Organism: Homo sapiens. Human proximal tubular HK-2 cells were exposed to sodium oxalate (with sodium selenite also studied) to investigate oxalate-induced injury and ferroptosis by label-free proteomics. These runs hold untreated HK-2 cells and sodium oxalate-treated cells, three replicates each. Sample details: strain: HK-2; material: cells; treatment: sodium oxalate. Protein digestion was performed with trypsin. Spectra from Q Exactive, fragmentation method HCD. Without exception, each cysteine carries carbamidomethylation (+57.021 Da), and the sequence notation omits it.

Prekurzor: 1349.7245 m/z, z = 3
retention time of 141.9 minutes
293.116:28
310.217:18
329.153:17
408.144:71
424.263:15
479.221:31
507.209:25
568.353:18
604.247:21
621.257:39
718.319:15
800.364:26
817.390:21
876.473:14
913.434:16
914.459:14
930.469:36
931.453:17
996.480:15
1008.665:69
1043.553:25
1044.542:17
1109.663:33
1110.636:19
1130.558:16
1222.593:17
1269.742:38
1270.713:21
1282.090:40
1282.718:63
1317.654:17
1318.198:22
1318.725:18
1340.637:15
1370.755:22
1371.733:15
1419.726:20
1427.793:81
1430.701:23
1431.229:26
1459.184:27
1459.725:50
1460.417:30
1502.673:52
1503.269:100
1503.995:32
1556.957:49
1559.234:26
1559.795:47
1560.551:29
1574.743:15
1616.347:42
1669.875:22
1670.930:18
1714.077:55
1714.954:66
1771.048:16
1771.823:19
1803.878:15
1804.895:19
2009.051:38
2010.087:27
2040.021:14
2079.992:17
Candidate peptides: {"YEDVNPVLLSGPEAPWRDPELLEGTCTPVQLVALIR": "strong"}
Modifications: only the fixed ones | Theoretical neutral mass: 4046.0823 Da | Precursor mass error: +17.1 ppm | Explained intensity: 28% | From protein: Multiple inositol polyphosphate phosphatase 1 (MINPP1, Q9UNW1) | Species: Homo sapiens | Stretches of unproven order: Y1-E2, S10-E23, G24-T25, C26-T27, P28-R36
Fragment matches:
1427.79	y13
408.14	b3
1008.67	y9
621.26	b5
1269.74	y11
930.47	b8
479.22	a4
293.12	b2
800.36	b7-NH3
1043.55	b9
507.21	b4
817.39	b7
310.22	internal PVL
913.43	b8-NH3
718.32	b6